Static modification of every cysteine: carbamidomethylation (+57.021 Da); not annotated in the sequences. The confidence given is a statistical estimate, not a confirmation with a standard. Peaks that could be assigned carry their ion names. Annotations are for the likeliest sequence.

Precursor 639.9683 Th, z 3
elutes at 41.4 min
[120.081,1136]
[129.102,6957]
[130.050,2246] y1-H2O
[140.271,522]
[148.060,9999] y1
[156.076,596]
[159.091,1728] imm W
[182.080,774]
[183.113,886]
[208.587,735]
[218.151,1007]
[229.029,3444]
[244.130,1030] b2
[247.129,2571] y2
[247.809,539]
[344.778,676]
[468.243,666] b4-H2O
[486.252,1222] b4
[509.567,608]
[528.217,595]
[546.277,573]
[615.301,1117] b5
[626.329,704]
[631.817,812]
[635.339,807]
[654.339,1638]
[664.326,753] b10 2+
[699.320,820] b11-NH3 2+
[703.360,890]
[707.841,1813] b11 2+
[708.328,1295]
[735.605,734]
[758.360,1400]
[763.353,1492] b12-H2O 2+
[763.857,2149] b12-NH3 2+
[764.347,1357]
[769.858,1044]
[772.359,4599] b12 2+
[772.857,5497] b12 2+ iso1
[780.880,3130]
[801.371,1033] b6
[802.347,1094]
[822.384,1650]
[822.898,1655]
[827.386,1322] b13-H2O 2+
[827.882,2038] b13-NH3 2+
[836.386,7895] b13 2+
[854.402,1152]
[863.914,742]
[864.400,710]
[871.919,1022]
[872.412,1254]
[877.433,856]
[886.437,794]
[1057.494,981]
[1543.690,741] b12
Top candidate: KDLEEWNQRQSEQVE
Conf.: very high, 99%
Modifications: none
Theoretical neutral mass: 1916.8864 Da
Bonds covered: 9 of 14
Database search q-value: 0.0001
Protein match: Clathrin light chain B (CLTB, P09497)
Residues: 134-148
Residues whose order the peaks leave open: K1-D2, L3-E4, N7-Q10

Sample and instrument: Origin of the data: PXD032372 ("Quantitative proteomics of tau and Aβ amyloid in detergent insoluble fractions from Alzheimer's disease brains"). Sample origin: Homo sapiens. Sample details: material: frontal cortex; clinical group: Alzheimer's disease. The enzyme used for digestion was Lys-N. Instrument: Orbitrap Eclipse; fragmentation: HCD.